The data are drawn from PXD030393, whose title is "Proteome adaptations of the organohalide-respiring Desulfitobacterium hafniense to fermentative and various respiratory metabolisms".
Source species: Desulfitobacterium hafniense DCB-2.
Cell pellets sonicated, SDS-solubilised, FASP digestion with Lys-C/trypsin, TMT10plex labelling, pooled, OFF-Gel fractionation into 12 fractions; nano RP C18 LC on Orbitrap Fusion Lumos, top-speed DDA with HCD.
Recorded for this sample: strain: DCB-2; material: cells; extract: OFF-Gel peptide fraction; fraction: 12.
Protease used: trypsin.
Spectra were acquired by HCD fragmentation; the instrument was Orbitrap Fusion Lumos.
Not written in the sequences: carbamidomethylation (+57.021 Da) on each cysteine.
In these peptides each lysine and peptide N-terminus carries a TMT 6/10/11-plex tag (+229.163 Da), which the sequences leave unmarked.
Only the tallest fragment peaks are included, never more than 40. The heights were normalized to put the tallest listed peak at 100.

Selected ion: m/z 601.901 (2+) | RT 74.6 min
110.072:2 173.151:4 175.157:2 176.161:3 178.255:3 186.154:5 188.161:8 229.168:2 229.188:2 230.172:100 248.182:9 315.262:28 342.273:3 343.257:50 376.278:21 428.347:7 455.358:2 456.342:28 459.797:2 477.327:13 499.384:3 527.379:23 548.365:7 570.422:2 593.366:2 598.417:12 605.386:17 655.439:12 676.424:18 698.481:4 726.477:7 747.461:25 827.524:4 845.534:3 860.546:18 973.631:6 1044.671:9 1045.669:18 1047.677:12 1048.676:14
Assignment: LIAAGATK
Reliability: confident
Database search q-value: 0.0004 | Organism: Desulfitobacterium hafniense
Matched peaks: [(376.278, "y1"), (477.327, "y2"), (548.365, "y3"), (605.386, "y4"), (676.424, "y5"), (747.461, "y6"), (860.546, "y7"), (343.257, "b1"), (456.342, "b2"), (527.379, "b3"), (598.417, "b4"), (655.439, "b5"), (726.477, "b6"), (827.524, "b7"), (315.262, "a1"), (428.347, "a2"), (499.384, "a3"), (570.422, "a4"), (698.481, "a6"), (230.172, "tag ion")]